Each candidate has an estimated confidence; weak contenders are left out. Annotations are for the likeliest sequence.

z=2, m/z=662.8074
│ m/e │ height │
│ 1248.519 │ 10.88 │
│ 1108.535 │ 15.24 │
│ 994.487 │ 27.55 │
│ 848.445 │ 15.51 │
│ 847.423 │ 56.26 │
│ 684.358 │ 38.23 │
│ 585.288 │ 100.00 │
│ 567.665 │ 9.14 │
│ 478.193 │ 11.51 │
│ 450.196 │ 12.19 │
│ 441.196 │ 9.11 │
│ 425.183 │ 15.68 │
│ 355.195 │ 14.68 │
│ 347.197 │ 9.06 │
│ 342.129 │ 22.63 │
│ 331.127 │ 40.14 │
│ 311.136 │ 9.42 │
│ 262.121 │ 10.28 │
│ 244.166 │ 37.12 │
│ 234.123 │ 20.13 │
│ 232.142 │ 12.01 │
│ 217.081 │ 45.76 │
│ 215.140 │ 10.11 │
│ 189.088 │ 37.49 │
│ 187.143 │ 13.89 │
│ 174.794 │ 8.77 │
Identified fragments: 244.17 y2; 585.29 y5; 684.36 y6; 847.42 y7; 994.49 y8; 1108.54 y9; 217.08 b2; 331.13 b3; 478.19 b4; 355.20 y3-18; 189.09 a2; 450.20 a4; 234.12 int. NF-28; 262.12 int. NF; 342.13 int. PDE; 425.18 int. NFY; 441.20 int. VPDE
Leading candidate: SENFYVPDEPK, near certain
Mods: none | Calculated mass: 1323.5983 Da | Precursor error: +1.5 ppm | Explained intensity: 84% | Protein: Large ribosomal subunit protein uL30 (BV898_15249, A0A9X6NCM4) | Position in protein: 92-102 | Residues the ladder does not order: S1-E2, P7-E9, P10-K11

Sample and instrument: The study covers Ramazzottius varieornatus and Hypsibius exemplaris. Experimental condition: material: storage cells; treatment: starved 48 h. The peptides come from proteins digested with trypsin. Fragmentation: HCD; instrument: Orbitrap Exploris 480.